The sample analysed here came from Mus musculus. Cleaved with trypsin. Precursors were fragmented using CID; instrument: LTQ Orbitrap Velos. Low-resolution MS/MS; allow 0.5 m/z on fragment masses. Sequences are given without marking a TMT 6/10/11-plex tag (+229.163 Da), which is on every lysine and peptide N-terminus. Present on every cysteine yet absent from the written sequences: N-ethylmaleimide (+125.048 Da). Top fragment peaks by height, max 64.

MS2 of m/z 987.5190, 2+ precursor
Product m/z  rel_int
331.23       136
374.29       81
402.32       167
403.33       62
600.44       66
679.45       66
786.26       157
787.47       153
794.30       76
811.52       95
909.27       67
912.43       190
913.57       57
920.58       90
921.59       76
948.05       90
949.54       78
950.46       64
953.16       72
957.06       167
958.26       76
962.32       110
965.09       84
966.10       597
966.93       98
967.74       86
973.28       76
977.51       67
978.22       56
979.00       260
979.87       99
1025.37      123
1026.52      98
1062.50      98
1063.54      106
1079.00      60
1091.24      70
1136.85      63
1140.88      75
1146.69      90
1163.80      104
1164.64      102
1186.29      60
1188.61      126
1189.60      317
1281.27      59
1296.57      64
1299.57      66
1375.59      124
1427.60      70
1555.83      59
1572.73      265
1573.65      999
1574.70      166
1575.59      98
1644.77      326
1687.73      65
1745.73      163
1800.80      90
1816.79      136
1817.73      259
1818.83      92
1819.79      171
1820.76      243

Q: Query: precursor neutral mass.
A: 1973.023 Da, where the mass equals 2 times (m/z − 1.00728).

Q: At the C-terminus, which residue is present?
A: Arginine (R).

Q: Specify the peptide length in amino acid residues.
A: Number of residues: 16.

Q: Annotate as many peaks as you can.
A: 1572.73 [y14+]; 912.43 [y8+]; 402.32 [b2+]; 786.26 [b6+]; 331.23 [b1+]; 1188.61 [y10+]; 1025.37 [y9+]; 1163.80 [b9+]; 1062.50 [b8+]; 1026.52 [y9+ isotope]; 811.52 [y7+]; 374.29 [a2+]; 949.54 [b7+]; 794.30 [y7-NH3+]; 600.44 [b4+]; 1299.57 [y11-H2O+]; 403.33 [b2+ isotope]; 1555.83 [b13+]; 913.57 [y8+ isotope]

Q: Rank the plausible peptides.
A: TAPTGEYLTTGSFMIR - 99%